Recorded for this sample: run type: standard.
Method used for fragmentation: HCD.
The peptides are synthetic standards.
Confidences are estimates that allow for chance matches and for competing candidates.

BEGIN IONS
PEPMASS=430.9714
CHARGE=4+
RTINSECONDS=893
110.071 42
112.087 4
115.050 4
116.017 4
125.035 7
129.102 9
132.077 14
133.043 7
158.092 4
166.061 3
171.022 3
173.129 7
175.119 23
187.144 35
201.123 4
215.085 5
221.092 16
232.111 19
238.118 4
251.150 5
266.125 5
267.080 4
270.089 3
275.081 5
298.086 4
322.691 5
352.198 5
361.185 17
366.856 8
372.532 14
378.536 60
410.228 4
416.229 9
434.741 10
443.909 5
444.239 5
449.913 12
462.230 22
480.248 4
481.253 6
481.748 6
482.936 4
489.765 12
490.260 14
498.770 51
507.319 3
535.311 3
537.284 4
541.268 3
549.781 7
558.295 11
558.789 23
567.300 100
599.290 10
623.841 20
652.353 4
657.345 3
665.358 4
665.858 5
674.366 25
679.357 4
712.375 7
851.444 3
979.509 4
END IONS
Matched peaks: y1 at 175.119, y3 at 361.185, y4 at 462.230, y5 at 599.290, y6 at 712.375, y7++ at 434.741, y8++ at 498.770, y9++ at 567.300, y9+++ at 378.536, y10++ at 623.841, y10+++ at 416.229, y11++ at 674.366, y11+++ at 449.913, y12+++ at 482.936, b2 at 275.081, y1-NH3 at 158.092, y7-NH3 at 851.444, y8-NH3 at 979.509, y8-H2O++ at 489.765, y8-NH3++ at 490.260, y9-H2O++ at 558.295, y9-NH3++ at 558.789, y11-H2O++ at 665.358, y11-NH3++ at 665.858, int(VT-CO) at 173.129, int(VT) at 201.123, int(IH) at 251.150, int(HQ) at 266.125, int(TIH) at 352.198, int(IHQR) at 535.311, immonium H at 110.071, immonium R-NH3 at 112.087, immonium C(cam) at 133.043
Sequences that fit:
1. NC[Carbamidomethyl]VTIHQRIHTGER - almost certain, 99%
Calculated monoisotopic mass: 1719.8587 Da; Mass error: -1.3 ppm; Share of listed intensity explained: 71%; Residues whose order the peaks leave open: N1-C2, G12-E13